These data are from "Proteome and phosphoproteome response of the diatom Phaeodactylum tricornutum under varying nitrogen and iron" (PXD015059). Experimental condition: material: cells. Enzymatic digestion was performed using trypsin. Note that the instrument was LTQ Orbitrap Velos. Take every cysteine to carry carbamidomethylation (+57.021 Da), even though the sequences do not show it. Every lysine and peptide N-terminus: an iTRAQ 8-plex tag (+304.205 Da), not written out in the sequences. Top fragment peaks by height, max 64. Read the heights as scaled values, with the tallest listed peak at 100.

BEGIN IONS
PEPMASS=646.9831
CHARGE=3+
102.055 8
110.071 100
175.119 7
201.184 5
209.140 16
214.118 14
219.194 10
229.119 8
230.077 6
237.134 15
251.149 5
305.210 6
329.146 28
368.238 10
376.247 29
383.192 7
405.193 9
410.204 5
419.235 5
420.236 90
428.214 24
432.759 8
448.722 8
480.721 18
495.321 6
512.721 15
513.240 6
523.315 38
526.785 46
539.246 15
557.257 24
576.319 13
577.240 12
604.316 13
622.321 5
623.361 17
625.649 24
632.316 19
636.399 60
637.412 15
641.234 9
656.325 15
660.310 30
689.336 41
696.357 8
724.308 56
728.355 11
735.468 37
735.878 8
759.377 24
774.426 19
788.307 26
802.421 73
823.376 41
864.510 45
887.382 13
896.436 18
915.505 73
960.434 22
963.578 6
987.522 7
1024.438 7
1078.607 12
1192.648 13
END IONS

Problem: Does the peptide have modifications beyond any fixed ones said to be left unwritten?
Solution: Yes. On the peptide: oxidation on M12 and oxidation on M13.

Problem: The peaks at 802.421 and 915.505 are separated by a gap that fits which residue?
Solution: It works out to 113.084, which fits leucine or isoleucine (L/I) (residue mass 113.084).

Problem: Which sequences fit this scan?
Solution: {"DPDGLIHVFGDM[Oxidation]M[Oxidation]R": "confident"}

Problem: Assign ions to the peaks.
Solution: 110.07 = imm(H) | 420.24 = b1 | 915.51 = b6 | 802.42 = b5 | 724.31 = y6-CH4SO | 526.79 = b7²⁺ | 823.38 = y7-CH4SO | 689.34 = b4 | 788.31 = y6 | 625.65 = precursor-CH4SO³⁺ | 960.43 = y8-CH4SO | 632.32 = b3 | 774.43 = a5 | 480.72 = y8-CH4SO²⁺ | 209.14 = HV-CO internal | 237.13 = HV internal | 512.72 = y8²⁺ | 887.38 = y7 | 576.32 = b8²⁺ | 604.32 = a3 | 577.24 = y5-CH4SO | 641.23 = y5 | 405.19 = y3-CH4SO | 735.88 = b11²⁺ | 1024.44 = y8 | 175.12 = y1 | 383.19 = PDGL internal | 305.21 = whole tag | 251.15 = IH internal

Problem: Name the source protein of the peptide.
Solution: Stearoyl-ACP desaturase (SAD, A0A1P8BJV2), residues 289 to 302 (shared; other genes: 1).

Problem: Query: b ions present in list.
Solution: b1, b3, b4, b5, b6, b7, b8 and b11.

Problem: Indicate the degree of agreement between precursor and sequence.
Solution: A theoretical m/z of 646.9834 puts the error at -0.4 ppm.

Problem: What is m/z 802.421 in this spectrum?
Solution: The peak at m/z 802.421 comes from b5, that is, the first 5 residues (DPDGL), charge 1+.